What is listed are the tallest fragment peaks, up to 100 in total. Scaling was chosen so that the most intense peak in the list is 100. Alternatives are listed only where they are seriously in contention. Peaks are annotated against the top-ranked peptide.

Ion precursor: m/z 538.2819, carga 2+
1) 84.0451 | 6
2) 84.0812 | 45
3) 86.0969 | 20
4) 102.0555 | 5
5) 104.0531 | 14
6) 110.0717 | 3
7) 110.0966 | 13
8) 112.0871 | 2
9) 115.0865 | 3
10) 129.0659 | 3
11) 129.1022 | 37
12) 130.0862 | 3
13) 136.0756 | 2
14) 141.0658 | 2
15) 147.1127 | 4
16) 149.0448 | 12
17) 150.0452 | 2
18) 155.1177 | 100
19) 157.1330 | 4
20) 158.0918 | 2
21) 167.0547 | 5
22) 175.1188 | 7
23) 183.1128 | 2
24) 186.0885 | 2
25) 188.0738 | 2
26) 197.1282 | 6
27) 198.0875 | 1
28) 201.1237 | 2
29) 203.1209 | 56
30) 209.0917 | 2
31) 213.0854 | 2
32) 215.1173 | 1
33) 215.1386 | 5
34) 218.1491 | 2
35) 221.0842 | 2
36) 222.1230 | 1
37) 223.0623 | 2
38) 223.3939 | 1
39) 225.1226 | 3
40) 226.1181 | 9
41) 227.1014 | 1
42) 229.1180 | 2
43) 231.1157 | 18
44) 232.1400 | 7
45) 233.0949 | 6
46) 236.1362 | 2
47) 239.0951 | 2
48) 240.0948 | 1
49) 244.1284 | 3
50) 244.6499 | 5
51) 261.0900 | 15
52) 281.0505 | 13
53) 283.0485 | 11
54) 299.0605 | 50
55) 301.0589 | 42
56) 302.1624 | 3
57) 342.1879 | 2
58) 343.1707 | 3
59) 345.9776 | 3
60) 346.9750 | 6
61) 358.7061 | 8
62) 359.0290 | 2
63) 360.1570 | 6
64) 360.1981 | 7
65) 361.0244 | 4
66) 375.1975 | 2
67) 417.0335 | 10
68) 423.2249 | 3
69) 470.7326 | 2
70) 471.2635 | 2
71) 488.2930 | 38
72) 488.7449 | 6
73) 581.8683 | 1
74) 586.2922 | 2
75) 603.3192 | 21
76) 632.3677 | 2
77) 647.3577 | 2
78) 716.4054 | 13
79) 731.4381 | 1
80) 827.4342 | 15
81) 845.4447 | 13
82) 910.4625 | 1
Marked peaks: 175.12 = y(1) +R, 232.14 = y(2) +G, 360.20 = y(3) +Q, 488.29 = y(4) +K, 244.65 = y(4)^2, 603.32 = y(5) +D, 302.16 = y(5)^2, 716.41 = y(6) +I, 358.71 = y(6)^2, 845.44 = y(7) +E, 423.22 = y(7)^2, 488.74 = y(8)^2 +M, 231.12 = b(2) +VM, 360.16 = b(3) +E, 158.09 = y(1)-NH3, 342.19 = y(3)-H2O, 343.17 = y(3)-NH3, 471.26 = y(4)-NH3, 236.14 = y(4)-NH3^2, 586.29 = y(5)-NH3, 827.43 = y(7)-H2O, 203.12 = a(2), 84.05 = imm E-H2O, 84.08 = imm K-NH3, 86.10 = imm L/I, 102.06 = imm E, 104.05 = imm M, 112.09 = imm R-NH3
Leading candidate: VMEIDKQGR
Confidence in the match: 0.99
Other contenders: nothing close
Mods: none
Calculated mass: 1074.5492 Da
Error: +0.1 ppm
Intensity explained: 44%
Protein match: Polyribonucleotide nucleotidyltransferase (pnp, A0A0B6AVR9)
Position in protein: 677-685
Organism: Priestia megaterium
Measured neutral mass: 1074.549 Da
Order taken from the database: none

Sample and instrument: Material from Priestia megaterium NBRC 15308 = ATCC 14581 was analysed. The digest was prepared with trypsin. The instrument used was Q Exactive.